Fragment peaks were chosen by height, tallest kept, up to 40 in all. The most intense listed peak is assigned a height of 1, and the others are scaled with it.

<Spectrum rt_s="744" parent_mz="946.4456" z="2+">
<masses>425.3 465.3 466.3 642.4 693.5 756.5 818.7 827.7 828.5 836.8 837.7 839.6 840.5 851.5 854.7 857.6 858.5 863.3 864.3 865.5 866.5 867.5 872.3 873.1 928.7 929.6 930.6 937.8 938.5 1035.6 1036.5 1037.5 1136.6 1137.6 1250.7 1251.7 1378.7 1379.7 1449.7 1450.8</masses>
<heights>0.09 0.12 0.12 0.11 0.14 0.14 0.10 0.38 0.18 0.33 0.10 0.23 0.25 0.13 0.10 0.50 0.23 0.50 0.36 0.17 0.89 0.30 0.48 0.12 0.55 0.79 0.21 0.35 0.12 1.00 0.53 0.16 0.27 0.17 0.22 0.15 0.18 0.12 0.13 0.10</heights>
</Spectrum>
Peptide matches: {"AAAASAAQNTPSGTNALTTSS": "strong, 90%"}
Matched intensity: 47%
Cleavages seen: 8 of 20
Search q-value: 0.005
Neutral mass: 1890.877 Da
Specificity: one end was not made by the enzyme
Residues whose order the peaks leave open: A1-A6, G13-T14, N15-S21
Labelled peaks: [(693.5, "y7"), (851.5, "y9"), (938.5, "y10"), (1035.6, "y11"), (1136.6, "y12"), (1250.7, "y13"), (1378.7, "y14"), (1449.7, "y15"), (642.4, "b8"), (756.5, "b9"), (857.6, "b10"), (425.3, "b6-H2O"), (839.6, "b10-H2O"), (840.5, "b10-NH3"), (937.8, "prec-H2O(2+)"), (858.5, "b10 isotope"), (1036.5, "y11 isotope"), (1137.6, "y12 isotope"), (1251.7, "y13 isotope"), (1379.7, "y14 isotope"), (1450.8, "y15 isotope")]

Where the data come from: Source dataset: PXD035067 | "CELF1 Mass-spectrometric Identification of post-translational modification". Sample from Homo sapiens. The sample: strain: MCF-10A; material: cells, GFP-CELF1 immunoprecipitate gel band; genotype: overexpression of GFP-tagged wild-type CELF1; extract: chymotrypsin digest. Proteolysis: chymotrypsin. Fragmentation was carried out by CID, with Orbitrap Fusion Lumos as the instrument. Expect fragment mass errors of up to 0.5 m/z.